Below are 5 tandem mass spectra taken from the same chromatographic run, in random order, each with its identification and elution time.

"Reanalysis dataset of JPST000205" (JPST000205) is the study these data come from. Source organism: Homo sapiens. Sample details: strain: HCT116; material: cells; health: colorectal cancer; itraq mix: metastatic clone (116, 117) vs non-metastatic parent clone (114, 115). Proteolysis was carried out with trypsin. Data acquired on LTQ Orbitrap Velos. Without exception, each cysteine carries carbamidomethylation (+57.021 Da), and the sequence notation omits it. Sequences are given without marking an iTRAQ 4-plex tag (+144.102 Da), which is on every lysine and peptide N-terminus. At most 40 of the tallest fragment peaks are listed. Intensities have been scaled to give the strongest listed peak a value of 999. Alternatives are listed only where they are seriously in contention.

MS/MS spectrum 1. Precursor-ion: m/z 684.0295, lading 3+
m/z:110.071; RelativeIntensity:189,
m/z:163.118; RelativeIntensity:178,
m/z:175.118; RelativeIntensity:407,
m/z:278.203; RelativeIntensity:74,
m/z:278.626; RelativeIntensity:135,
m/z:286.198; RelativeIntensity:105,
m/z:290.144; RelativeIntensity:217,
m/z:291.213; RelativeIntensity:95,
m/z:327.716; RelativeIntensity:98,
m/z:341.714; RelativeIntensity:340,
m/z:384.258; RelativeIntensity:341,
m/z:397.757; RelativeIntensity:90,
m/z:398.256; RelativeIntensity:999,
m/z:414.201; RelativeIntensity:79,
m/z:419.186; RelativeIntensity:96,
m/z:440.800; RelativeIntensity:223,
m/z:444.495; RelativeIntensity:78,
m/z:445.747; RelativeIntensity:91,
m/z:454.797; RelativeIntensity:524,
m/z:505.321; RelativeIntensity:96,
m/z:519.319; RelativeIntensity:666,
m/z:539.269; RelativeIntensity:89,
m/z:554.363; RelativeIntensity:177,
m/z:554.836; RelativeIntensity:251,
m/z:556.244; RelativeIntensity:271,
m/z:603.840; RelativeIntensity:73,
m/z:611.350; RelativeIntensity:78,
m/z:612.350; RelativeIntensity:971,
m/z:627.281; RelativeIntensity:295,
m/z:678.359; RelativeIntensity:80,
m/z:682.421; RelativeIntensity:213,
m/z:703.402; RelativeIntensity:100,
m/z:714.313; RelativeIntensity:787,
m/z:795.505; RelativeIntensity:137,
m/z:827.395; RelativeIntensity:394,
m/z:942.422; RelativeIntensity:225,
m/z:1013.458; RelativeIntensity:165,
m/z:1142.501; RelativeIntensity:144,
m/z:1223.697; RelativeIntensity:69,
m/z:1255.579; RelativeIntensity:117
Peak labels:
mz,ion
110.071,imm(H)
175.118,y1
278.626,y4++
290.144,y2
341.714,b3++
398.256,b4++
414.201,y7++
419.186,y3
454.797,b5++
519.319,b6++
554.363,b2
554.836,b7++
556.244,y4
603.840,b8-NH3++
612.350,b8++
627.281,y5
678.359,precursor-NH3+++
682.421,b3
703.402,b10-H2O++
714.313,y6
795.505,b4
827.395,y7
942.422,y8
1013.458,y9
1142.501,y10
1223.697,b8
1255.579,y11
Sequence: KHQLLEADISAHEDR
Certainty: strong, 90%
Other possibilities: nothing close
Elution time: 31.6 minutes

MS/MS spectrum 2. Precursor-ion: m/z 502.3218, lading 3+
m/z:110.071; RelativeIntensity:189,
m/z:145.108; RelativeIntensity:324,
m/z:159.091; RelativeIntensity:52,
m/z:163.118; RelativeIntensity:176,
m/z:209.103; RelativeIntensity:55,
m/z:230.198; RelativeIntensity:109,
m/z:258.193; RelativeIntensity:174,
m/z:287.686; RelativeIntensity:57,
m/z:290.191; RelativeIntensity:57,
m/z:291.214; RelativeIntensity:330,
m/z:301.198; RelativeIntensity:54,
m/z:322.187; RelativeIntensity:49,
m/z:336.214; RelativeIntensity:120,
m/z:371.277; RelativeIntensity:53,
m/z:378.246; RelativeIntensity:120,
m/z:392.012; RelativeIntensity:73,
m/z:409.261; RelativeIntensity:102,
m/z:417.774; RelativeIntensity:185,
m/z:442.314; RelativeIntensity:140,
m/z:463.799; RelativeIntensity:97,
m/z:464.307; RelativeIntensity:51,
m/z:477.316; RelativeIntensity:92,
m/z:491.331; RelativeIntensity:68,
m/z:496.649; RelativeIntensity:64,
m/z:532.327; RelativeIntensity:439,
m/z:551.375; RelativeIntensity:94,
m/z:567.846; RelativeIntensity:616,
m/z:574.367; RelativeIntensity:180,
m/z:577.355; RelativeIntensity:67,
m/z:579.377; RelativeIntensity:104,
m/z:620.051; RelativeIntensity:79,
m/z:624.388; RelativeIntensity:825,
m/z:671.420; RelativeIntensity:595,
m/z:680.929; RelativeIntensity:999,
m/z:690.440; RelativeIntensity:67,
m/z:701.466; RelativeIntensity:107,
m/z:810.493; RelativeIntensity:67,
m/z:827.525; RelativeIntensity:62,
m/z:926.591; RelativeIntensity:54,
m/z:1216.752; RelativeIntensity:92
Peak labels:
mz,ion
110.071,imm(H)
145.108,cleaved tag
209.103,internal AH
230.198,a1
258.193,b1
287.686,y4++
290.191,b4++
291.214,y1
322.187,internal LAH
336.214,y5++
371.277,b2
378.246,y2
409.261,b6-NH3++
417.774,b6++
442.314,b3
463.799,y7++
464.307,y7++ M+1
477.316,y3
496.649,precursor-NH3+++
532.327,y8++
551.375,a4
567.846,y9++
574.367,y4
579.377,b4
624.388,y10++
671.420,y5
810.493,y6-NH3
827.525,y6
926.591,y7
Sequence: LLAHVRPPVSK
Certainty: very strong, 99%
Other possibilities: nothing close
Elution time: 42.9 minutes

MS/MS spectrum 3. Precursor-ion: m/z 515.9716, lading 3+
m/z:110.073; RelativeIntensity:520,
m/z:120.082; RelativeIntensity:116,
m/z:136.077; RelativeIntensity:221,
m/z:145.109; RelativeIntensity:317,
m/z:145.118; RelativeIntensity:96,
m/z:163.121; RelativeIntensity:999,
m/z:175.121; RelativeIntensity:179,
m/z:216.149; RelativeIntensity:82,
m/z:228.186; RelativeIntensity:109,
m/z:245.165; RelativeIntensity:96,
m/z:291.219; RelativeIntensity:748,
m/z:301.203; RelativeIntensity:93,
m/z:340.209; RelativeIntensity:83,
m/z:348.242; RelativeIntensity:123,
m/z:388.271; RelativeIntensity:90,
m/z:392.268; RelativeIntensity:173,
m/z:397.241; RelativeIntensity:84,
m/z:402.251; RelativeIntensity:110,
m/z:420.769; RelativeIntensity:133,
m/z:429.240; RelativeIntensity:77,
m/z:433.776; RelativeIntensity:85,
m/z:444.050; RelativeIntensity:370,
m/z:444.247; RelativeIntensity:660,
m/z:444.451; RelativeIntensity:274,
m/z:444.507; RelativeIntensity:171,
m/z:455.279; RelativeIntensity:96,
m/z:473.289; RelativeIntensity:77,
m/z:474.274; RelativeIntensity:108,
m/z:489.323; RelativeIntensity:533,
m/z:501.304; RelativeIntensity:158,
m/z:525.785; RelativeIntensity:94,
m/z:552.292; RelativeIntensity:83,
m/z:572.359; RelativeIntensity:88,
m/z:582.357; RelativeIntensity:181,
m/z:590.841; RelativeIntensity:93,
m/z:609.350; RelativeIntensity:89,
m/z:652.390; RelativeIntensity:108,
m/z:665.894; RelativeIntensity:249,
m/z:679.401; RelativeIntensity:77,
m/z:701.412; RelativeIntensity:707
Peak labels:
mz,ion
136.077,imm(Y)
145.109,cleaved tag
216.149,b1
245.165,y3++
291.219,y1
340.209,b5-NH3++
392.268,y2
474.274,y7++
489.323,y3
582.357,b4-NH3
609.350,y9++
652.390,y4
665.894,y10++
Sequence: ALNRPPTYPTK
Certainty: very strong, 99%
Other possibilities: nothing close
Elution time: 30.9 minutes

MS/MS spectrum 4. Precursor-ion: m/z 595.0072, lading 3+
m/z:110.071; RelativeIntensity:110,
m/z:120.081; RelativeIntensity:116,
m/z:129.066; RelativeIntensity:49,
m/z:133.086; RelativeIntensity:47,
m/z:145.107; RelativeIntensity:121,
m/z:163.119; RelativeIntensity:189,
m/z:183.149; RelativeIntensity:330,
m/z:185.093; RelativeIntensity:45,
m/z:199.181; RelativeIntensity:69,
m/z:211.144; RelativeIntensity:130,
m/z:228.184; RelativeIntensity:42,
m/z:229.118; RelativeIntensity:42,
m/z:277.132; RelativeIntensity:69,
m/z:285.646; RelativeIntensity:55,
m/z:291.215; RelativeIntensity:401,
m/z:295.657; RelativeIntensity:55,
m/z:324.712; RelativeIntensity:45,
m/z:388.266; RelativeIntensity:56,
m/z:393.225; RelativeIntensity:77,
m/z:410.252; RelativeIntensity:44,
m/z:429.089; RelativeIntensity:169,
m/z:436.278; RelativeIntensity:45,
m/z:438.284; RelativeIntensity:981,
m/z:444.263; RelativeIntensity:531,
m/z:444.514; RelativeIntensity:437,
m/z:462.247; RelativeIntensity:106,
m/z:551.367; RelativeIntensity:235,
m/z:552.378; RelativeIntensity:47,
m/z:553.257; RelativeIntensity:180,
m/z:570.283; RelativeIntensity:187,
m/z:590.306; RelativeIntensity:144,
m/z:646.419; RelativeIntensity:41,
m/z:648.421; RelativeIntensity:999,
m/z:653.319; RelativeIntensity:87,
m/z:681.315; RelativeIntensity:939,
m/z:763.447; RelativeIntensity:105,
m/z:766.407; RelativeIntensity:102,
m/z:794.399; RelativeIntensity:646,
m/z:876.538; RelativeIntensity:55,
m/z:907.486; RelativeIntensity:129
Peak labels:
mz,ion
120.081,imm(F)
145.107,cleaved tag
183.149,internal PI-CO
211.144,internal PI
229.118,internal LD
291.215,y1
324.712,y4++
393.225,b2
438.284,y2
551.367,y3
552.378,y3 M+1
553.257,b3
648.421,y4
653.319,a4
681.315,b4
763.447,y5
766.407,a5
794.399,b5
876.538,y6
907.486,b6
Sequence: TFCQLILDPIFK
Certainty: very strong, 99%
Other possibilities: nothing close
Elution time: 120.7 minutes

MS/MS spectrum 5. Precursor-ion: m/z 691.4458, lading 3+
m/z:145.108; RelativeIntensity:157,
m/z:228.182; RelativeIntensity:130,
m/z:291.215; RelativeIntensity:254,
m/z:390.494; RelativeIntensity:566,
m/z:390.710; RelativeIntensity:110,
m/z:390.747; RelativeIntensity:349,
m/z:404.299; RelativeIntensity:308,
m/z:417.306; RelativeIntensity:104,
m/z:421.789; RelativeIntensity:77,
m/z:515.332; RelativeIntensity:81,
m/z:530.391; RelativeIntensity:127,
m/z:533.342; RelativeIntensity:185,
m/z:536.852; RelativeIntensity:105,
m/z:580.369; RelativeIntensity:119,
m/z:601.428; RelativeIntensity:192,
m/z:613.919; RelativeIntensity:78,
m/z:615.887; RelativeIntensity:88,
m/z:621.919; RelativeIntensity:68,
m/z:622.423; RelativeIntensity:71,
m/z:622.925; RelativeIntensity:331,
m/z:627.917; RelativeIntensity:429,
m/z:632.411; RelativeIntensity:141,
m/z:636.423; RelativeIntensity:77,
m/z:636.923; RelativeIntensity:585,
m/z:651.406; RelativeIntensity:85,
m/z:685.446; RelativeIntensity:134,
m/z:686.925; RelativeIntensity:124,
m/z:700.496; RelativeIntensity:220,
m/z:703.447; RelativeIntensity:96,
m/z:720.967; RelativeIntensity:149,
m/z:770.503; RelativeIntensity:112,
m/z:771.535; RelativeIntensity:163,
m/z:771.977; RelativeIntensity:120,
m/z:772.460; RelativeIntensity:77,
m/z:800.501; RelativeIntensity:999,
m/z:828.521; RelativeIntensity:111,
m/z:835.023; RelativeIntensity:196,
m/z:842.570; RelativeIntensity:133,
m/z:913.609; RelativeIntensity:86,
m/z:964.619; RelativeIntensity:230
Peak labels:
mz,ion
145.108,cleaved tag
291.215,y1
404.299,y2
417.306,b1
421.789,b6++
515.332,y3-H2O
530.391,b2
533.342,y3
536.852,y7++
580.369,y8++
601.428,b3
615.887,y9++
627.917,b9-H2O++
632.411,y4
636.923,b9++
651.406,y10++
685.446,b10++
686.925,y11++
700.496,b4
703.447,y5
720.967,b11++
770.503,b12++
771.535,b5
771.977,y13++
800.501,y6
828.521,y14++
835.023,b13++
842.570,b6
913.609,b7
Sequence: KIAVAAASKPAVEIK
Certainty: very strong, 99%
Other possibilities: nothing close
Elution time: 43.7 minutes